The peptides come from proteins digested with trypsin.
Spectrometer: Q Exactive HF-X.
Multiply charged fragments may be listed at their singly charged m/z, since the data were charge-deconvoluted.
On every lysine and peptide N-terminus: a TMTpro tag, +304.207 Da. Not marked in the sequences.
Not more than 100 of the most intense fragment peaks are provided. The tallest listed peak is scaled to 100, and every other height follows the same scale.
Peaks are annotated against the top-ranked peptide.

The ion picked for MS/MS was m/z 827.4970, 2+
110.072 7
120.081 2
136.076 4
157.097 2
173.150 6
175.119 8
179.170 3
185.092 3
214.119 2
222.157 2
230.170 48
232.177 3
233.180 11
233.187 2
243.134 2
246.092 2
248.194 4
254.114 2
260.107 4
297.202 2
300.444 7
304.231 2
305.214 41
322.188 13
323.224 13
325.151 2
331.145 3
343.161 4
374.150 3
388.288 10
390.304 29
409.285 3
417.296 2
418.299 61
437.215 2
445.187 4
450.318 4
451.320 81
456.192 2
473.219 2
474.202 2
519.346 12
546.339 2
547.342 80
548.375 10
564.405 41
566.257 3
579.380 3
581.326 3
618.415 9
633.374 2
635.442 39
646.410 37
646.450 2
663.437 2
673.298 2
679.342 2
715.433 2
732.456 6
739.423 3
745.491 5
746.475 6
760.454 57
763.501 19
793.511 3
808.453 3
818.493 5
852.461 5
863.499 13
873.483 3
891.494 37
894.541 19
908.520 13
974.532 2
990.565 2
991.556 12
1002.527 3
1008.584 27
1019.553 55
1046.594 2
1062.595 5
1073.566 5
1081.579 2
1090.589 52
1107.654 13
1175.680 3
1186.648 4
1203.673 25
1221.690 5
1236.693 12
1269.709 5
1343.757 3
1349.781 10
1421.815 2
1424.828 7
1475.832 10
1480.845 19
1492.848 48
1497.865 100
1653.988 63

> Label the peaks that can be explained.
* 451.320 = y1+ +K
* 564.405 = y2+ +L
* 635.442 = y3+ +A
* 763.501 = y4+ +Q
* 894.541 = y5+ +M
* 1008.584 = y6+ +N
* 1107.654 = y7+ +V
* 1236.693 = y8+ +E
* 418.299 = b1+ +L
* 547.342 = b2+ +E
* 646.410 = b3+ +V
* 760.454 = b4+ +N
* 891.494 = b5+ +M
* 1019.553 = b6+ +Q
* 1090.589 = b7+ +A
* 1203.673 = b8+ +L
* 745.491 = y4-H2O+
* 746.475 = y4-NH3+
* 991.556 = y6-NH3+
* 873.483 = b5-H2O+
* 1002.527 = b6-NH3+
* 1073.566 = b7-NH3+
* 1186.648 = b8-NH3+
* 390.304 = a1+
* 519.346 = a2+
* 618.415 = a3+
* 732.456 = a4+
* 863.499 = a5+
* 1062.595 = a7+
* 1175.680 = a8+
* 818.493 = p-H2O++
* 1653.988 = p+
* 214.119 = VN internal
* 246.092 = NM internal
* 260.107 = MQ internal
* 325.151 = EVN-H2O internal
* 331.145 = MQA internal
* 343.161 = EVN internal
* 374.150 = NMQ internal
* 445.187 = NMQA internal
* 473.219 = VNMQ internal
* 474.202 = EVNM internal
* 305.214 = whole tag

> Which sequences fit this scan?
LEVNMQALK
Assignment confidence: 99%

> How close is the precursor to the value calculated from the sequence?
The calculated m/z equals 827.4963; accordingly, the error equals +0.8 ppm.

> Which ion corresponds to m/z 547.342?
At m/z 547.342: b2+, corresponding to the first 2 residues (LE), charge 1+.

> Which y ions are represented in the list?
y1, y2, y3, y4, y5, y6, y7 and y8.